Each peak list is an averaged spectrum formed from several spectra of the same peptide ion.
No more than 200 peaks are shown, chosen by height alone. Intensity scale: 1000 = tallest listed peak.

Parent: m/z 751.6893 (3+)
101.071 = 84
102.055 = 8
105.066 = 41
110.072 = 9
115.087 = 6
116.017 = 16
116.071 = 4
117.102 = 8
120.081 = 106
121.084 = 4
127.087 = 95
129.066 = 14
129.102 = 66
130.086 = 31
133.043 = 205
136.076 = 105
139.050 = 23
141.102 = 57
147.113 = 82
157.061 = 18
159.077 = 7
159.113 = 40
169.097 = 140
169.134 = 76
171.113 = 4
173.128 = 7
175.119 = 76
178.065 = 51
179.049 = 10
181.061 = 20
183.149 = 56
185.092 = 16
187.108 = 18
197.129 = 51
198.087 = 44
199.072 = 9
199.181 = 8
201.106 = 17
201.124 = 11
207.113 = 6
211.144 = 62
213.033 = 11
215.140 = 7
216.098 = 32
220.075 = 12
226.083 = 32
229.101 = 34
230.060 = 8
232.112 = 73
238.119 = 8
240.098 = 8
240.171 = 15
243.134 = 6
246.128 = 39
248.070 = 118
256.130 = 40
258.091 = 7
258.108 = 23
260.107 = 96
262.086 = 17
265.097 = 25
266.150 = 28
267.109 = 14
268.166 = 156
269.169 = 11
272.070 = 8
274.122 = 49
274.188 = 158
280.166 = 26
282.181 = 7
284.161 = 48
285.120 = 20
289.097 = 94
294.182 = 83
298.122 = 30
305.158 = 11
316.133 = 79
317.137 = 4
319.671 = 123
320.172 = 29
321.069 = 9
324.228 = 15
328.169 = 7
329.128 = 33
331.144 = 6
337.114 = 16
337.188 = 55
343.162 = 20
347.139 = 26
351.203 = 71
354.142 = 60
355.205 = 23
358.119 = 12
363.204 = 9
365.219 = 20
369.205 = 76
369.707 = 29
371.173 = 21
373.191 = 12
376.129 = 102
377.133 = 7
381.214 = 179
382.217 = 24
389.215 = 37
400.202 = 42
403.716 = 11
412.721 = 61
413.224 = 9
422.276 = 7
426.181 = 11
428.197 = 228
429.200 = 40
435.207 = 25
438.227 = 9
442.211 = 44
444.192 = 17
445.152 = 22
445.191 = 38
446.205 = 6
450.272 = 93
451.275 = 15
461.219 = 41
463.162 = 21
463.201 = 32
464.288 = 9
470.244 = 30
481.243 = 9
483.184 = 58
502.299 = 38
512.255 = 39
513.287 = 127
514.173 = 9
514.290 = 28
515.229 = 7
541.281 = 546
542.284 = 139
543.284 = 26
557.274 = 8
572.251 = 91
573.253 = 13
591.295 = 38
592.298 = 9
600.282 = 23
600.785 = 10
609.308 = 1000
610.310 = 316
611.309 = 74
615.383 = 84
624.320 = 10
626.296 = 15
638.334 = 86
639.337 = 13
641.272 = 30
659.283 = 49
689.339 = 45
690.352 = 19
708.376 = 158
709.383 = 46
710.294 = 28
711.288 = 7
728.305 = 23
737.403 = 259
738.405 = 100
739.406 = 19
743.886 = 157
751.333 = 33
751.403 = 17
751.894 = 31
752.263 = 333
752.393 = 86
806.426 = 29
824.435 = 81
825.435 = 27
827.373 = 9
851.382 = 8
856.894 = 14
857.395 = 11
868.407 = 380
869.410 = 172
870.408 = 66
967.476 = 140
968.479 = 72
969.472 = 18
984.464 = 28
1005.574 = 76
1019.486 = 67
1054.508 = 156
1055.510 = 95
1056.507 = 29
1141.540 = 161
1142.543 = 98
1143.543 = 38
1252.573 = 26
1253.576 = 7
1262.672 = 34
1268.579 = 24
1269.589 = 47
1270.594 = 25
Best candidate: PAVC[+57.0215]LPVSC[+57.0215]QSSVC[+57.0215]VPMSFK (prob. 0.99)
PTMs: carbamidomethylation on C4, carbamidomethylation on C9 and carbamidomethylation on C14 | Elemental formula: C96H157N25O29S4 | Calculated monoisotopic mass: 2252.0462 Da | Backbone bonds with an ion: 18 of 19 | Taxon: Homo sapiens | Residues the ladder does not order: P1-A2
Annotation: 609.308 is y5 | 541.281 is b5 | 868.407 is y7 | 610.310 is y5 iso1 | 737.403 is b7 | 428.197 is b4 | 133.043 is Imm-C(cam) | 381.214 is y3 | 869.410 is y7 iso1 | 1141.540 is y10 | 708.376 is y6 | 1054.508 is y9 | 268.166 is b3 | 169.097 is b2 | 967.476 is y8 | 542.284 is b5 iso1 | 513.287 is a5 | 248.070 is internal SC[+57.0215] | 120.081 is Imm-F | 376.129 is internal SC[+57.0215]Q | 738.405 is b7 iso1 | 1142.543 is y10 iso1 | 260.107 is internal VC[+57.0215] | 1055.510 is y9 iso1 | 289.097 is internal C[+57.0215]Q | 572.251 is internal PVSC[+57.0215]Q | 638.334 is b6 | 101.071 is Imm-Q | 294.182 is y2 | 147.113 is y1 | 824.435 is b8 | 316.133 is internal PMS | 169.134 is internal PV-CO | 611.309 is y5 iso2 | 232.112 is internal VC[+57.0215]-CO | 968.479 is y8 iso1 | 129.102 is y1-H2O | 870.408 is y7 iso2 | 211.144 is internal LP | 141.102 is a2 | 183.149 is internal LP-CO | 197.129 is internal PV | 659.283 is internal PVSC[+57.0215]QS | 274.122 is internal C[+57.0215]L | 284.161 is internal PVS | 1269.589 is y11 | 709.383 is y6 iso1 | 198.087 is internal QS-H2O | 400.202 is a4 | 429.200 is b4 iso1 | 159.113 is internal VS-CO | 246.128 is internal C[+57.0215]L-CO | 512.255 is y4 | 591.295 is y5-H2O | 1143.543 is y10 iso2 | 229.101 is internal PM | 329.128 is internal VSC[+57.0215]-H2O | 216.098 is internal QS | 463.201 is internal PMSF | 130.086 is y1-NH3 | 470.244 is internal VC[+57.0215]LP | 298.122 is internal PMS-H2O | 806.426 is b8-H2O | 1056.507 is y9 iso2 | 984.464 is b9 | 514.290 is a5 iso1 | 266.150 is internal PVS-H2O | 825.435 is b8 iso1 | 1252.573 is y11-NH3 | 347.139 is internal VSC[+57.0215] | 543.284 is b5 iso2 | 1270.594 is y11 iso1 | 382.217 is y3 iso1 | 1268.579 is b12-H2O | 463.162 is internal SC[+57.0215]QS | 371.173 is internal C[+57.0215]LP | 739.406 is b7 iso2 | 969.472 is y8 iso2 | 187.108 is internal VS | 201.106 is internal PM-CO | 444.192 is internal PVSC[+57.0215] | 240.171 is a3 | 626.296 is y11-H2O^2 | 856.894 is y15^2 | 573.253 is internal PVSC[+57.0215]Q iso1 | 639.337 is b6 iso1 | 358.119 is internal SC[+57.0215]Q-H2O | 373.191 is internal VC[+57.0215]L | 220.075 is internal SC[+57.0215]-CO | 305.158 is y5^2 | 269.169 is b3 iso1 | 857.395 is y15^2 iso1 | 592.298 is y5-H2O iso1 | 363.204 is y3-H2O | 230.060 is internal SC[+57.0215]-H2O | 851.382 is y7-NH3 | 377.133 is internal SC[+57.0215]Q iso1 | 328.169 is internal VPM | 1253.576 is y11-NH3 iso1 | 446.205 is internal SVC[+57.0215]V | 331.144 is internal AVC[+57.0215] | 171.113 is internal AV | 317.137 is internal PMS iso1 | 121.084 is Imm-F iso1

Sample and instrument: This sample is of Homo sapiens origin. These are HCD spectra.